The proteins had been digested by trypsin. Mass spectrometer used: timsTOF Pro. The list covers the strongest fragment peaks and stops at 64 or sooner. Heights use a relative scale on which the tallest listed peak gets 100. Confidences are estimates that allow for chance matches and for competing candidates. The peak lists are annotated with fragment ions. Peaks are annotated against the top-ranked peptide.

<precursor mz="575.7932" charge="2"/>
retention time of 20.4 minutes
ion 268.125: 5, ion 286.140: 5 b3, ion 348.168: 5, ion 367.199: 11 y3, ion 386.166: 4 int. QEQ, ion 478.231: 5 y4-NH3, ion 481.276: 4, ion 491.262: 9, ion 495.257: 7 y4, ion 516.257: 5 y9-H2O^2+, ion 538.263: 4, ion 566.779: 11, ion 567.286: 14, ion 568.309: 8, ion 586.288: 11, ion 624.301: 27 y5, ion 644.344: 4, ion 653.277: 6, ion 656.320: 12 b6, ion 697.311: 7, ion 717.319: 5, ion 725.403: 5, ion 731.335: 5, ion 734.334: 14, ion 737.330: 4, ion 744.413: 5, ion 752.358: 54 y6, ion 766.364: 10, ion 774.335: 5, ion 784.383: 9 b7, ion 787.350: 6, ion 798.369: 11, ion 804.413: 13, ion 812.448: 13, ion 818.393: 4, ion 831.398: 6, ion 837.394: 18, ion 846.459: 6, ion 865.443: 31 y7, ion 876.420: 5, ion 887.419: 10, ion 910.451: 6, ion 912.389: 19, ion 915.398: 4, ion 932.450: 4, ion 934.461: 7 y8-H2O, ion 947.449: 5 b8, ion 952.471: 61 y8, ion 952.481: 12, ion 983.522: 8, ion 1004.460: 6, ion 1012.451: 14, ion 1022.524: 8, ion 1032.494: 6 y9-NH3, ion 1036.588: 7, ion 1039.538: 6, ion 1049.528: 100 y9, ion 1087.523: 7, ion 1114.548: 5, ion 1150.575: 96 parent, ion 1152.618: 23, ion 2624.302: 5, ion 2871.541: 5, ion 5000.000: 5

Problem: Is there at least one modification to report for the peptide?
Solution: No modification to report.

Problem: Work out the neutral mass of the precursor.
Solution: Take the m/z, subtract 1.00728, multiply what remains by 2, and you get 1149.572 Da.

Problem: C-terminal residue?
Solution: K = lysine.

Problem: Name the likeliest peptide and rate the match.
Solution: TPSIQEQYGK (very high)

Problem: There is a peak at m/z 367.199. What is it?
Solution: The ion observed at m/z 367.199 is y3. It represents the last 3 residues (YGK), charge 1+.

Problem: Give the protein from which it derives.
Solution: Ferrochelatase (EDS130_LOCUS17343, A0A814KAQ5, Adineta ricciae), residues 92 to 101 (shared; other genes: 5).

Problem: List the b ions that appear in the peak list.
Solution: b3, b6, b7 and b8.